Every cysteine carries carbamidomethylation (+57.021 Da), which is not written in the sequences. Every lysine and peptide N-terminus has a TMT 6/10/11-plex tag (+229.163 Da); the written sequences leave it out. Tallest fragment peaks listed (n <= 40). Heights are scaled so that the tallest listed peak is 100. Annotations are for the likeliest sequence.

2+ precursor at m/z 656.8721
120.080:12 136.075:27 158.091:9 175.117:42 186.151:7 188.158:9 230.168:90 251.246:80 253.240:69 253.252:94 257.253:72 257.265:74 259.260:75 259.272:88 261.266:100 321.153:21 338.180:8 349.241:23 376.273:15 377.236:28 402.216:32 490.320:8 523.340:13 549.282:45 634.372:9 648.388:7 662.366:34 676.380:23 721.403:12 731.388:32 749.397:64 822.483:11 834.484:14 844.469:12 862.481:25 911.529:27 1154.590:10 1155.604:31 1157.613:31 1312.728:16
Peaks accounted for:
y1: 175.12
y2: 338.18
y7: 911.53
b2: 402.22
b3: 549.28
b4: 662.37
b5: 749.40
b6: 862.48
y1-NH3: 158.09
y2-NH3: 321.15
b5-H2O: 731.39
b6-H2O: 844.47
a4: 634.37
a5: 721.40
a6: 834.48
precursor: 1312.73
immonium F: 120.08
immonium Y: 136.08
cleaved tag: 230.17
Rank 1: GDFISLIYR [99%]
Modifications: only the fixed ones
Molecular formula: C59[13C]4H98N13[15N]O16
Calculated mass: 1311.7390 Da
Precursor mass error: -7.1 ppm
Bonds covered: 7 of 8
From protein: Uncharacterized protein (MGAL_10B076943, A0A8B6DNQ8)
Neutral mass: 1311.730 Da
Order taken from the database: G1-D2

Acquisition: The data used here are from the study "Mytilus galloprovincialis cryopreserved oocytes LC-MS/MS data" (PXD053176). Taxon: Mytilus galloprovincialis. Recorded for this sample: material: oocytes; multiplexed conditions: seawater control, DMSO 1.5 M, ethylene glycol 1.5 M, each cryoprotectant with flash freezing or monitored slow freezing; fraction: 7. Proteolysis was carried out with trypsin. These spectra were measured on LTQ Orbitrap Elite.